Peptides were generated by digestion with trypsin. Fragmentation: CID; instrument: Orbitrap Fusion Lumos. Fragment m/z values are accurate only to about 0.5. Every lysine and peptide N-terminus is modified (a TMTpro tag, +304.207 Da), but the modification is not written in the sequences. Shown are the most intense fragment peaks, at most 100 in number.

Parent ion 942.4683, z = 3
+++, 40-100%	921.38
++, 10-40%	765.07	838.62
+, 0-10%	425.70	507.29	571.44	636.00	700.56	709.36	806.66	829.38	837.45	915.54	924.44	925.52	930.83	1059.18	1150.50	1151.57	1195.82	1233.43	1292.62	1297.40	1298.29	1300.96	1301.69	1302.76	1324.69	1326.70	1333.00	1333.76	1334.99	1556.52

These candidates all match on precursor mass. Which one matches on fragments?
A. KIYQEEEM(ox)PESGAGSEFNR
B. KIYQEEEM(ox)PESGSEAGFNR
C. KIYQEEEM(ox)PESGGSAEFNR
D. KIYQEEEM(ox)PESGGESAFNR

A fits best.

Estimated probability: 0.99
Peak annotations: b4++ 571.44 | b5++ 636.00 | b6++ 700.56 | y6 709.36 | b7++ 765.07 | b8++ 838.62 | y9 924.44 | y9 M+1 925.52 | y11 1150.50 | y11 M+1 1151.57 | y12 1297.40 | y12 M+1 1298.29